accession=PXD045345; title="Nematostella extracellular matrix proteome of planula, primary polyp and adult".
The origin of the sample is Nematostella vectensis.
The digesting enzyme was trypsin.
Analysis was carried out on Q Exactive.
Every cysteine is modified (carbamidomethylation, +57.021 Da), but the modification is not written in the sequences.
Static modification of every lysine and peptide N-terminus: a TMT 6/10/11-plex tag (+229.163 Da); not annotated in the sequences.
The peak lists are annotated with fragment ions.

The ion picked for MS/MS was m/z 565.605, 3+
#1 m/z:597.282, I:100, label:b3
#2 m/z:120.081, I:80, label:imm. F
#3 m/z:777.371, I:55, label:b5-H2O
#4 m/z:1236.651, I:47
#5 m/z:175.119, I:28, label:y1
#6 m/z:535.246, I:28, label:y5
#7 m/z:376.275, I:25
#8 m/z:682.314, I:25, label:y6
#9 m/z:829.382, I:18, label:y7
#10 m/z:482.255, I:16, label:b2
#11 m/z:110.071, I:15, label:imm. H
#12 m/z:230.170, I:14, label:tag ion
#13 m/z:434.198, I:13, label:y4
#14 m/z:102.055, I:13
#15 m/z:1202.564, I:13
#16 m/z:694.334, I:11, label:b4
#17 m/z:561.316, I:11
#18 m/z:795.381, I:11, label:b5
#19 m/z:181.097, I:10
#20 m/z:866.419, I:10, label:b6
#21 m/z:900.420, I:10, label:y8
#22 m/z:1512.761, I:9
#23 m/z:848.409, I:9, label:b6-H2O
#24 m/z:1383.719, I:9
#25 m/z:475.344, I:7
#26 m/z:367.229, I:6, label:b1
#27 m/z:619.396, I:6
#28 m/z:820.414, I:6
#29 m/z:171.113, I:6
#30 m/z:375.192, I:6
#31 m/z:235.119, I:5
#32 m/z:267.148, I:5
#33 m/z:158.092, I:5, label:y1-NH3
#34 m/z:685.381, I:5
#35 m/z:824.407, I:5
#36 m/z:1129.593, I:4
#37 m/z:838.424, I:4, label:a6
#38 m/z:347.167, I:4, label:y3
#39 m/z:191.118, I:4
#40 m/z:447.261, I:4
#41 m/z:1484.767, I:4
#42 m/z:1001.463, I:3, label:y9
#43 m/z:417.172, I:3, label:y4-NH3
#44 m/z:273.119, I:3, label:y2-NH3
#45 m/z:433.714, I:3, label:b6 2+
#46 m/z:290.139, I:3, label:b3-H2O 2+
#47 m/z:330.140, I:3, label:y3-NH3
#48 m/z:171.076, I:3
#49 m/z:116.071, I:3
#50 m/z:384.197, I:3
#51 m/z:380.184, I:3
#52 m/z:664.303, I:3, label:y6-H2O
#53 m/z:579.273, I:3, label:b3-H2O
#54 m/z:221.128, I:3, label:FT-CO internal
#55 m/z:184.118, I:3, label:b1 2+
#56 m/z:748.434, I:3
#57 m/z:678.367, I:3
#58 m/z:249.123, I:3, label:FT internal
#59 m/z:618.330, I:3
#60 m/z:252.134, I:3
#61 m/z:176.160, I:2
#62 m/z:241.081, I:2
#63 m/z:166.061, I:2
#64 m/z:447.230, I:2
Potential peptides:
- HDDPTAFFTSGDR (very strong)
Modified residues: only the fixed ones
Molecular formula: C71[13C]4H108N19[15N]O25
Matched intensity: 68%